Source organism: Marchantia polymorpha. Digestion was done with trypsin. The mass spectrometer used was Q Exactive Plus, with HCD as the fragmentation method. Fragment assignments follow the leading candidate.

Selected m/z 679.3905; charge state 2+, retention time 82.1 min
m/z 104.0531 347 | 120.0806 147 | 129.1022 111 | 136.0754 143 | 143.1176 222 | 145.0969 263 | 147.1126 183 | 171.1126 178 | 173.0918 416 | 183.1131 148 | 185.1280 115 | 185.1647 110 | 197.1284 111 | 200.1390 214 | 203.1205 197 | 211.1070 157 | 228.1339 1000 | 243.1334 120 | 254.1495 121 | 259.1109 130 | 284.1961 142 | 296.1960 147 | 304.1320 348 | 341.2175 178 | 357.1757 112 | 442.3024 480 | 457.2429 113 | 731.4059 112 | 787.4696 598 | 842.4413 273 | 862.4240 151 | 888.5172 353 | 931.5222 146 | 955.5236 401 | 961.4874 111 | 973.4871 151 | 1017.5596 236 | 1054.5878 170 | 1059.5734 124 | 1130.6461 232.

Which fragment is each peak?
F immonium (120.08); y1-18 (129.10); y1 (147.11); internal-PV (197.13); a2 (200.14); b2-17 (211.11); b2 (228.13); internal-LE (243.13); internal-PVV (296.20); b3 (341.22); internal-NLE (357.18); y4 (442.30); y7 (787.47); y8 (888.52); y9 (1017.56); y10 (1130.65)

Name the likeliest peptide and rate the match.
INLETPTFPVVK (99%)

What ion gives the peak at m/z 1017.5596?
The peak at m/z 1017.5596 comes from y9, that is, the last 9 residues (ETPTFPVVK), charge 1+.

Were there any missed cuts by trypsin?
Zero missed sites.

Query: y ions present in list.
y1, y4, y7, y8, y9 and y10.

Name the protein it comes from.
UDP-glucuronate decarboxylase (Mp_5g19150, A0AAF6BJZ1), residues 88 to 99 (other genes whose proteins hold it: 1).